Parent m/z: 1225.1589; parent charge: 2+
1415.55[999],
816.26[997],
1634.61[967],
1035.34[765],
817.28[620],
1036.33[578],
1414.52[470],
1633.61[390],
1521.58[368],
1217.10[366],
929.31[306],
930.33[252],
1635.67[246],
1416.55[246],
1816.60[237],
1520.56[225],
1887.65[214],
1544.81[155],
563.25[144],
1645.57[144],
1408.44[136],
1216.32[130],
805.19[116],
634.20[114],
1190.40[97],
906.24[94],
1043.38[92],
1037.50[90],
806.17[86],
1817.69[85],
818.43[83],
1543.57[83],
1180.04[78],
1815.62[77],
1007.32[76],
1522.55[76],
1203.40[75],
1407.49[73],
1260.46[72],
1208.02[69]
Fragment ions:
816.26: y7
929.31: y8
1414.52: y12
1543.57: y13
1815.62: y16
563.25: b3
634.20: b4
805.19: b6
906.24: b7
1035.34: b8
1260.46: b10
1407.49: b11
1520.56: b12
1633.61: b13
1007.32: a8
1217.10: p-NH3++
817.28: y7 isotope
1036.33: b8 isotope
Peptide: (+229.16)-LGYAGNTEPQFIIPSC(+57.02)IAIR
Reliability: 99%
Modifications: a TMT 6/10/11-plex tag on the N-terminus and carbamidomethylation on C16 | Theoretical neutral mass: 2448.3038 Da | Error: -0.2 ppm | Backbone bonds with an ion: 9 of 19 | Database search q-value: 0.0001 | Species: Mus musculus | Precursor neutral mass: 2448.303 Da

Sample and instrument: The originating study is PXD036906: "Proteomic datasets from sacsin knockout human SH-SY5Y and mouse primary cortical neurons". This one is from Mus musculus. The digestion used trypsin. How were the ions fragmented? By CID. Fragments were measured at unit resolution, so match them within 0.5 m/z.